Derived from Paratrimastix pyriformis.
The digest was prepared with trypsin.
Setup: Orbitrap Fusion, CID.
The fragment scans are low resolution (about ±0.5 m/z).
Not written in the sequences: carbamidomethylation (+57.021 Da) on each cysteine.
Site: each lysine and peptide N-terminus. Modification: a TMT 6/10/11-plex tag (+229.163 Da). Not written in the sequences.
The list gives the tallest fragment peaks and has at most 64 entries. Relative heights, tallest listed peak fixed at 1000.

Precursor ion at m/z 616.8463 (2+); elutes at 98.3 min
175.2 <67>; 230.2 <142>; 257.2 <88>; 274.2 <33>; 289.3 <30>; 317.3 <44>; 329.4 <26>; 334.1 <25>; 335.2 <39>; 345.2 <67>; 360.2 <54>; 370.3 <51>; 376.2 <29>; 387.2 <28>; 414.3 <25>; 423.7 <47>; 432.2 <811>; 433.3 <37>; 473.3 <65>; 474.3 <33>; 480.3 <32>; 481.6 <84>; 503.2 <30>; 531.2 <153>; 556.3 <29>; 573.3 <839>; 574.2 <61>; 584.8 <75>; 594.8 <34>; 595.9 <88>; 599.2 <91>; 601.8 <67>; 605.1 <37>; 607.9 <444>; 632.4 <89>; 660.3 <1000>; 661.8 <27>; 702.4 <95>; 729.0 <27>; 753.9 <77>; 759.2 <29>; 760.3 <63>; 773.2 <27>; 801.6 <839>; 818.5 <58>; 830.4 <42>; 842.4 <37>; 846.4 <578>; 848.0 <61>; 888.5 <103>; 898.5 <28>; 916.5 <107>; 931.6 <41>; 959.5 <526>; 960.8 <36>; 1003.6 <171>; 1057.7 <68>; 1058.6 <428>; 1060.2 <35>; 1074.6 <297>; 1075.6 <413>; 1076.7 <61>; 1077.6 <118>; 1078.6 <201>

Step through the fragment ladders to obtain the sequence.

With a charge of 2+, the precursor at m/z 616.8463 amounts to 1231.678 Da as a neutral molecule.

The y series is read from the C-terminus and starts from water plus a proton (19.018):
y1 175.2: +156.2 = R
y2 274.2: +99.0 = V
y3 387.2: +113.0 = L/I
y4 573.3: +186.1 = W
y5 702.4: +129.1 = E
y6 801.6: +99.2 = V
y7 916.5: +114.9 = D
The whole peptide (MH+) lies 316.2 above the last y ion, matching S with the terminal +229.16

b ladder as read from the N-terminus, with a proton (1.007) as the base:
b1 317.3: +316.3 = S with the terminal +229.16
b2 432.2: +114.9 = D
b3 531.2: +99.0 = V
b4 660.3: +129.1 = E
b5 846.4: +186.1 = W
b6 959.5: +113.1 = L/I
b7 1058.6: +99.1 = V
The gap from the last b ion to the whole peptide (MH+, less water) is 156.1, which corresponds to R

Spectrum assigned to SDVEWIVR (calc. 1231.676 Da). The steps do not tell L from I, so the letters chosen there are not shown by the ladders.

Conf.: 99%
Fragment assignments:
y1 175.2
y2 274.2
y3 387.2
y4 573.3
y5 702.4
y6 801.6
y7 916.5
b1 317.3
b2 432.2
b3 531.2
b4 660.3
b5 846.4
b6 959.5
b7 1058.6
y2-NH3 257.2
y3-NH3 370.3
y4-NH3 556.3
y7-H2O 898.5
b2-H2O 414.3
a1 289.3
a4 632.4
a6 931.6
precursor-H2O^2+ 607.9
b2 M+1 433.3
y4 M+1 574.2